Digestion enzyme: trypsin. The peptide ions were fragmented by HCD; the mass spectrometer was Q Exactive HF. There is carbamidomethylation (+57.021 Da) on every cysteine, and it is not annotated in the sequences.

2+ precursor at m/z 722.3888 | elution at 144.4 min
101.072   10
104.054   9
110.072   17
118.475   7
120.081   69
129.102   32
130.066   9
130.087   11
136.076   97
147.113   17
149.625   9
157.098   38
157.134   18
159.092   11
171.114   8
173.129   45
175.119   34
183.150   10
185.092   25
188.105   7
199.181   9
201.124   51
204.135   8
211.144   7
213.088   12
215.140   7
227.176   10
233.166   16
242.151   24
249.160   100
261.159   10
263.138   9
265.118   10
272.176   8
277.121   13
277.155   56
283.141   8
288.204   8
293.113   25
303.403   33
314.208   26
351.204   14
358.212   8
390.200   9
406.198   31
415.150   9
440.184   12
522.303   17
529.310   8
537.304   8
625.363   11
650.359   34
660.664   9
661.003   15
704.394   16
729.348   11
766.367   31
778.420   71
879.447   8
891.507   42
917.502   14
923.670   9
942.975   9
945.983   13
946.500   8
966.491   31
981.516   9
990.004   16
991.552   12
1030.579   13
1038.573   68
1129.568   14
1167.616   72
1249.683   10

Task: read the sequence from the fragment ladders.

Charge 2+ and m/z 722.3888 put the neutral mass of the precursor at 1442.763 Da.

y ions, from the C-terminus, starting at water plus a proton (19.018):
y1 175.119: +156.101 = R
y2 288.204: +113.085 = L/I
y4 522.303: +234.099 = a gap (could be A + Y, or F + S, or H + P, in either order)
y5 650.359: +128.056 = Q
y6 778.420: +128.061 = Q
y7 891.507: +113.087 = L/I
y8 1038.573: +147.066 = F
y9 1167.616: +129.043 = E
Between the last y ion and the whole peptide (MH+): 276.15 = a gap (could be L/I + Y, in either order)

b ions, from the N-terminus, starting at a proton (1.007):
b2 277.155: +276.148 = a gap (could be L/I + Y, in either order)
b3 406.198: +129.043 = E

These steps get as far as <gap 276.148>EFLQQ<gap 234.099>LR, leaving the gaps open. I and L are not distinguished.

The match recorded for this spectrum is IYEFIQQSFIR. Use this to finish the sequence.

- IY: calculated 276.147, observed 276.148
- SF: calculated 234.100, observed 234.099
The peptide's calculated mass is 1442.756 Da.

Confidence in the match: 99%
Marked peaks:
249.16 → a2
136.08 → imm Y
1167.62 → y9
778.42 → y6
120.08 → imm F
1038.57 → y8
277.16 → b2
891.51 → y7
650.36 → y5
175.12 → y1
406.20 → b3
293.11 → YE internal
242.15 → IQ internal
522.30 → y4
233.17 → FI-CO internal
440.18 → YEF internal
265.12 → YE-CO internal
101.07 → imm Q
261.16 → FI internal
390.20 → EFI internal
288.20 → y2